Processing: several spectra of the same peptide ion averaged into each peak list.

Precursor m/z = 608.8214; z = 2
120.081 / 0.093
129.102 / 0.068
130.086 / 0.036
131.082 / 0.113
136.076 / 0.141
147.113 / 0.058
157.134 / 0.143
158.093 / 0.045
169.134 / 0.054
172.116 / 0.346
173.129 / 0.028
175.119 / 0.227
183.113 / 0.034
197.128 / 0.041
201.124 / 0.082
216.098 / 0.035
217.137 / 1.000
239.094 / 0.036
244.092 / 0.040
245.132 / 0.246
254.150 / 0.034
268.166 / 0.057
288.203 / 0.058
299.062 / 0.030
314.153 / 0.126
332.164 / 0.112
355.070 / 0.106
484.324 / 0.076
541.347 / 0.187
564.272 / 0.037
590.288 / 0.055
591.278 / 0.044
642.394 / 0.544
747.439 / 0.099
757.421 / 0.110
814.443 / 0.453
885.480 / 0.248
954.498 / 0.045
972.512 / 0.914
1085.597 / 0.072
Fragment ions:
175.119,y1
288.203,y2
484.324,y4
541.347,y5
642.394,y6
757.421,y7
814.443,y8
885.480,y9
972.512,y10
1085.597,y11
245.132,b2
332.164,b3
158.093,y1-NH3
954.498,y10-H2O
314.153,b3-H2O
217.137,a2
169.134,int PV-CO
173.129,int LS-CO
183.113,int LS-H2O
197.128,int PV
201.124,int LS
216.098,int SAG
244.092,int AGD
254.150,int GPV
Hits: {"MLSAGDTGPVLR": 0.99}
Modifications: none
Theoretical neutral mass: 1215.6282 Da
Matched intensity: 77%

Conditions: The origin of the sample is Escherichia coli. Fragmentation method: HCD.